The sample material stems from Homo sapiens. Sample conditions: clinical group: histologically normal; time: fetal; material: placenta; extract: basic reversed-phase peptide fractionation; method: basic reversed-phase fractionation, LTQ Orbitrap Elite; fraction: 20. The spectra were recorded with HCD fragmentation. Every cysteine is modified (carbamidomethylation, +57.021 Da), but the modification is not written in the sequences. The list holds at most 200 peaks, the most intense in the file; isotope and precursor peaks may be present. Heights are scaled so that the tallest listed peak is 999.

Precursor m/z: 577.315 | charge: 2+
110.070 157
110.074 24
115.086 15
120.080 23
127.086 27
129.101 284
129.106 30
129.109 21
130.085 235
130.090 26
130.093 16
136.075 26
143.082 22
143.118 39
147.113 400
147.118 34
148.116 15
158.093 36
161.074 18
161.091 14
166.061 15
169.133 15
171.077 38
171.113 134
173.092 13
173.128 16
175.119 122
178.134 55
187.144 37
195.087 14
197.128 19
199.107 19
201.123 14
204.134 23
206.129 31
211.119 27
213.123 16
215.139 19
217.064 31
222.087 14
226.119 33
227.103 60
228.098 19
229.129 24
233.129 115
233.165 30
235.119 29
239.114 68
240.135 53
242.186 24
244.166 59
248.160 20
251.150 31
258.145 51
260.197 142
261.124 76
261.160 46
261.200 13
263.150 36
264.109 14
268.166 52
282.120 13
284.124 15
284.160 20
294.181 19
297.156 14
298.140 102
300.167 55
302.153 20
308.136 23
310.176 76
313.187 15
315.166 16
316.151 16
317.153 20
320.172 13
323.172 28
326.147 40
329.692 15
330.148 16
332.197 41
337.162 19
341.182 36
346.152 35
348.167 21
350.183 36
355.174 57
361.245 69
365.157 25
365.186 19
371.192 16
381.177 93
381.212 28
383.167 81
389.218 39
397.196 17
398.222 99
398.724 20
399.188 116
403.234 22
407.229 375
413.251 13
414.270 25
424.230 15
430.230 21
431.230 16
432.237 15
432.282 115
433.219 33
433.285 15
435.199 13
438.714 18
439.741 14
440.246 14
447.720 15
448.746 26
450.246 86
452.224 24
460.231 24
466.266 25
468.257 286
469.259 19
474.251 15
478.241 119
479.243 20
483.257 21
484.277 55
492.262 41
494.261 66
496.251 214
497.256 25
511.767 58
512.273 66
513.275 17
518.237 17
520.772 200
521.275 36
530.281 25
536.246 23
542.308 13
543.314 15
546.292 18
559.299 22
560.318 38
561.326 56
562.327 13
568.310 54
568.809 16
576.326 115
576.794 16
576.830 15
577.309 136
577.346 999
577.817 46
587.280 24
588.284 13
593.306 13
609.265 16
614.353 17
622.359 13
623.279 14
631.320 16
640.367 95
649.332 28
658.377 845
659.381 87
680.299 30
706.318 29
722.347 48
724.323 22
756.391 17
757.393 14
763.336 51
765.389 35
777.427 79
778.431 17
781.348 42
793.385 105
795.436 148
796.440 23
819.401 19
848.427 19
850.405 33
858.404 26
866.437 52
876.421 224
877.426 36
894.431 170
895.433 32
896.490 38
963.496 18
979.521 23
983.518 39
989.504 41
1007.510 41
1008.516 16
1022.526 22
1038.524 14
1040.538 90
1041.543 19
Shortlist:
1. LGSTHPEATLK 99%
PTMs: none | Chemical formula: C50H84N14O17 | Explained intensity: 57% | Bond coverage: 10 of 10 | Protein match: Lipopolysaccharide-responsive and beige-like anchor protein (LRBA, P50851) | Organism: Homo sapiens | Order taken from the database: none
Explained peaks:
mz,ion
147.113,y1 +K
260.197,y2 +L
361.245,y3 +T
432.282,y4 +A
561.326,y5 +E
658.377,y6 +P
329.692,y6^2+
795.436,y7 +H
398.222,y7^2+
896.490,y8 +T
448.746,y8^2+
983.518,y9 +S
492.262,y9^2+
1040.538,y10 +G
520.772,y10^2+
171.113,b2 +LG
258.145,b3 +S
496.251,b5 +TH
593.306,b6 +P
297.156,b6^2+
722.347,b7 +E
793.385,b8 +A
397.196,b8^2+
894.431,b9 +T
447.720,b9^2+
1007.510,b10 +L
129.101,y1-H2O
130.085,y1-NH3
242.186,y2-H2O
414.270,y4-H2O
543.314,y5-H2O
640.367,y6-H2O
777.427,y7-H2O
389.218,y7-H2O^2+
439.741,y8-H2O^2+
483.257,y9-H2O^2+
1022.526,y10-H2O
511.767,y10-H2O^2+
240.135,b3-H2O
341.182,b4-H2O
478.241,b5-H2O
876.421,b9-H2O
438.714,b9-H2O^2+
989.504,b10-H2O
143.118,a2
468.257,a5
765.389,a8
866.437,a9
979.521,a10
568.310,precursor-H2O^2+
173.092,int. AT
187.144,int. TL-CO
197.128,int. TL-H2O
199.107,int. PE-CO
211.119,int. TH-CO
215.139,int. TL
227.103,int. PE
235.119,int. HP
239.114,int. TH
298.140,int. PEA
308.136,int. STH-H2O
326.147,int. STH
383.167,int. GSTH
399.188,int. PEAT
435.199,int. HPEA
512.273,int. PEATL
110.070,H immonium
148.116,y1 13C
261.200,y2 13C
398.724,y7^2+ 13C
433.285,y4 13C
440.246,y8-H2O^2+ 13C
469.259,a5 13C
479.243,b5-H2O 13C
497.256,b5 13C
513.275,int. PEATL 13C
521.275,y10^2+ 13C
562.327,y5 13C
568.809,precursor-H2O^2+ 13C
659.381,y6 13C
778.431,y7-H2O 13C
796.440,y7 13C
877.426,b9-H2O 13C
895.433,b9 13C
1008.516,b10 13C
1041.543,y10 13C